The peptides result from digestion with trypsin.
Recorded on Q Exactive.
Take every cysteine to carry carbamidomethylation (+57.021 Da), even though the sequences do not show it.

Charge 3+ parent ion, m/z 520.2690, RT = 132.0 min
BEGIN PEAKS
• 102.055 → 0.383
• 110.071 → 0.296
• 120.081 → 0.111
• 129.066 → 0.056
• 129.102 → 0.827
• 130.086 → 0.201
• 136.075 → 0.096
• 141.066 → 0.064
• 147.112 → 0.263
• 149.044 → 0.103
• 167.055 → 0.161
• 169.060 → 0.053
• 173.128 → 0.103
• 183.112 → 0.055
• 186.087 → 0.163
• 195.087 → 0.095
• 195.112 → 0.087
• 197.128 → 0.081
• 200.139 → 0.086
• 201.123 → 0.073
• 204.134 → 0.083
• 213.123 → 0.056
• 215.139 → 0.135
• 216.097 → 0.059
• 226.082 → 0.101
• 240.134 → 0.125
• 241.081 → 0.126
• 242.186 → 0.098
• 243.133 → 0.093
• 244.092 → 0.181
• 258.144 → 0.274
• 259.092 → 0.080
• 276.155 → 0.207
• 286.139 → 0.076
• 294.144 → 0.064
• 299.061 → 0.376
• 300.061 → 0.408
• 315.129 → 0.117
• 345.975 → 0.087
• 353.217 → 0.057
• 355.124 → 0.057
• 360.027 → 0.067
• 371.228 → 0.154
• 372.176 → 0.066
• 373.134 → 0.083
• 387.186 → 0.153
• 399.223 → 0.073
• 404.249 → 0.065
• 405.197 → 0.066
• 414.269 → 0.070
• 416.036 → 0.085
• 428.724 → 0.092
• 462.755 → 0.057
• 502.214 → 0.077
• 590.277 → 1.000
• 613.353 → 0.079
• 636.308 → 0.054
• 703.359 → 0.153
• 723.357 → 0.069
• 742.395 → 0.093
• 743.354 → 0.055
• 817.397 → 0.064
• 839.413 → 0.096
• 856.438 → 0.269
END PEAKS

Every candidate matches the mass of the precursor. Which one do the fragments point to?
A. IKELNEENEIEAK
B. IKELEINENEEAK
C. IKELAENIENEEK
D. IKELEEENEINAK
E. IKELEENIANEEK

E, which is IKELEENIANEEK. Matched b and y ion counts: 7 for A, 6 for B, 6 for C, 7 for D and 13 for E.

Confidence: high
Fragment matches:
mz,ion
590.277,y_5
129.102,y_1-H2O
102.055,immonium E
258.144,y_2-H2O
856.438,b_7
147.112,y_1
276.155,y_2
130.086,y_1-NH3
371.228,b_3
703.359,y_6
387.186,y_3-H2O
315.129,internal ANE
242.186,b_2
839.413,b_7-NH3
742.395,b_6
428.724,b_7^2
373.134,internal EEN
613.353,b_5
502.214,y_4-NH3
723.357,y_12^2
405.197,y_3
372.176,internal ELE
817.397,y_7
355.124,internal EEN-H2O
353.217,b_3-H2O